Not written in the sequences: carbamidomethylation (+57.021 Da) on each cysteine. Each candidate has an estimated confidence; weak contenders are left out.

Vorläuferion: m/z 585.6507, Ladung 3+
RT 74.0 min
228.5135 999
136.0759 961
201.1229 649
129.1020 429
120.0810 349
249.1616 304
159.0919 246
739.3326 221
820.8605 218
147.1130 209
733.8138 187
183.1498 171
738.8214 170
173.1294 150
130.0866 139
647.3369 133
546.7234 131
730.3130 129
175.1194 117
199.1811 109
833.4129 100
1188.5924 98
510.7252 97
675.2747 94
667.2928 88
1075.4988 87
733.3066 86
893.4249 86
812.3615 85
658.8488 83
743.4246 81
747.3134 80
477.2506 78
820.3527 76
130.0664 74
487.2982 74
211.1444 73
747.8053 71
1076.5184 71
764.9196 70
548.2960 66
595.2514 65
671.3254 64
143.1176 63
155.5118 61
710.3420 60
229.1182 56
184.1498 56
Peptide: DLPIKLNQWCNVVR
Confidence in the match: 99%
Modified residues: only the fixed ones
Formula: C78H127N23O21S
Error: +0.3 ppm
Matched intensity: 20%
Backbone bonds with an ion: 8 of 13
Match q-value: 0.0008
Protein match: Bifunctional glutamate/proline--tRNA ligase (EPRS1, P07814)
Protein's organism: Homo sapiens
Order taken from the database: D1-L2, P3-I4, N7-Q8, N11-V13
Ions assigned: imm(W) at 159.0919, y(1) at 175.1194, a(2) at 201.1229, b(2) at 229.1182, y(4) at 487.2982, y(5) at 647.3369, y(10) 2+ at 658.8488, y(6) at 833.4129, y(8) at 1075.4988, y(9) at 1188.5924

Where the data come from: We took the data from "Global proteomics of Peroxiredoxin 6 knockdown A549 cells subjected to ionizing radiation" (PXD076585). Source species: Homo sapiens. The protease used was trypsin. Fragmentation: HCD; instrument: Orbitrap Exploris 480.